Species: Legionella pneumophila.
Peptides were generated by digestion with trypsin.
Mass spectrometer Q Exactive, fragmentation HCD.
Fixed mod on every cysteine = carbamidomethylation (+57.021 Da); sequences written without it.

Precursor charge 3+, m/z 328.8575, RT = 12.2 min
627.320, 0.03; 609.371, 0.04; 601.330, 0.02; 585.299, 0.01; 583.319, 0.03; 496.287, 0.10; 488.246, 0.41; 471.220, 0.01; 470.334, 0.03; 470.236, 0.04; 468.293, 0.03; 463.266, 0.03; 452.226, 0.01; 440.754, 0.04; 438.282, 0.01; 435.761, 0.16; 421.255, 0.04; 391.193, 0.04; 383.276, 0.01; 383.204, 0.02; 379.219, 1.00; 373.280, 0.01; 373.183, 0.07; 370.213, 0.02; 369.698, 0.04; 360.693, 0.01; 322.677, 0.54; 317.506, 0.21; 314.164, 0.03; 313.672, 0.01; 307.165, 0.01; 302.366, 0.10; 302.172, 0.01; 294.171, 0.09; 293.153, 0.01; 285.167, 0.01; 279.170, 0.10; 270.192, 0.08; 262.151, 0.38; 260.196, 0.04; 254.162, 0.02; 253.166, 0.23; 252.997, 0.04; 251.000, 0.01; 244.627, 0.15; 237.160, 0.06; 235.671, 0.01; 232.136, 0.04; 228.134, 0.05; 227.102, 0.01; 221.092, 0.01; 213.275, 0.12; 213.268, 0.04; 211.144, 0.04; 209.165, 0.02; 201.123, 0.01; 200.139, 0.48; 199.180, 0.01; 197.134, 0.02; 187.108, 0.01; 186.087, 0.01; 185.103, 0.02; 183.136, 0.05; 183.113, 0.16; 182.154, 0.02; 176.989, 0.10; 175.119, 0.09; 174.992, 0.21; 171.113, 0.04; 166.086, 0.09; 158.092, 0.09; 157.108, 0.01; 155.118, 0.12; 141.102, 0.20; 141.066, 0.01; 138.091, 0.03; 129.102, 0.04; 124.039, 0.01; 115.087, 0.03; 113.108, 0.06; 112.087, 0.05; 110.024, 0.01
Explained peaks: 175.119 (y1 +R); 262.151 (y2 +S); 391.193 (y3 +E); 488.246 (y4 +P); 244.627 (y4++); 322.677 (y5++ +R); 379.219 (y6++ +L); 435.761 (y7++ +L); 228.134 (b2 +NL); 157.108 (y1-H2O); 158.092 (y1-NH3); 373.183 (y3-H2O); 470.236 (y4-H2O); 471.220 (y4-NH3); 627.320 (y5-NH3); 313.672 (y5-H2O++); 314.164 (y5-NH3++); 370.213 (y6-H2O++); 200.139 (a2); 227.102 (int. PE); 254.162 (int. RP); 270.192 (int. LR); 383.204 (int. RPE); 383.276 (int. LLR); 496.287 (int. LRPE); 112.087 (immonium R-NH3)
Candidates, best first: {"NLLRPESR": "99%"}
PTMs: none
Precursor error: -0.6 ppm
Intensity explained: 58%
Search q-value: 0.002
Peptide ends: one end was not made by the enzyme